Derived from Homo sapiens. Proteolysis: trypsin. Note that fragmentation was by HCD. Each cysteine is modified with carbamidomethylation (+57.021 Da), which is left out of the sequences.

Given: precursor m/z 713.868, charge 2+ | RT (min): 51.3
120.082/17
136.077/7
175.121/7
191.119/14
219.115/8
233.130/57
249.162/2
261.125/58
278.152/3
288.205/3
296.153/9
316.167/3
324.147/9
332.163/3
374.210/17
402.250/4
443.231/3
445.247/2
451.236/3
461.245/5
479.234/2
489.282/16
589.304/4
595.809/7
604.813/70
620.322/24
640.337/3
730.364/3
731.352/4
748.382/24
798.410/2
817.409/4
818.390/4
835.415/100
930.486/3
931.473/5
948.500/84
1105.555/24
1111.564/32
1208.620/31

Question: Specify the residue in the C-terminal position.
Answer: R (arginine).

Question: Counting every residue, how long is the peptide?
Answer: It contains 12 residues.

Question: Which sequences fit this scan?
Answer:
* FAPYLSQMSNLR, confident, 99%

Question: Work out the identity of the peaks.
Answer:
m/z 175.12: y1
m/z 288.21: y2
m/z 402.25: y3
m/z 489.28: y4
m/z 620.32: y5
m/z 748.38: y6
m/z 835.42: y7
m/z 948.50: y8
m/z 1111.56: y9
m/z 1208.62: y10
m/z 604.81: y10++
m/z 640.34: y11++
m/z 219.12: b2
m/z 316.17: b3
m/z 479.23: b4
m/z 731.35: y6-NH3
m/z 817.41: y7-H2O
m/z 818.39: y7-NH3
m/z 930.49: y8-H2O
m/z 931.47: y8-NH3
m/z 595.81: y10-H2O++
m/z 191.12: a2
m/z 451.24: a4
m/z 233.13: internal-PY-CO
m/z 261.13: internal-PY
m/z 332.16: internal-APY
m/z 374.21: internal-PYL
m/z 445.25: internal-APYL
m/z 461.25: internal-PYLS
m/z 589.30: internal-PYLSQ
m/z 120.08: F immonium
m/z 136.08: Y immonium

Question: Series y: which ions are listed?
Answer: y1, y2, y3, y4, y5, y6, y7, y8, y9, y10 and y11.

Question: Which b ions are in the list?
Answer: b2, b3 and b4.

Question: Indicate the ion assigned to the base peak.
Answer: It is y7 at m/z 835.415: the last 7 residues (SQMSNLR), charge 1+.

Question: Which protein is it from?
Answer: PRAME family member 10 (PRAMEF10, O60809), residues 224 to 235; number of other genes with the same peptide: 2.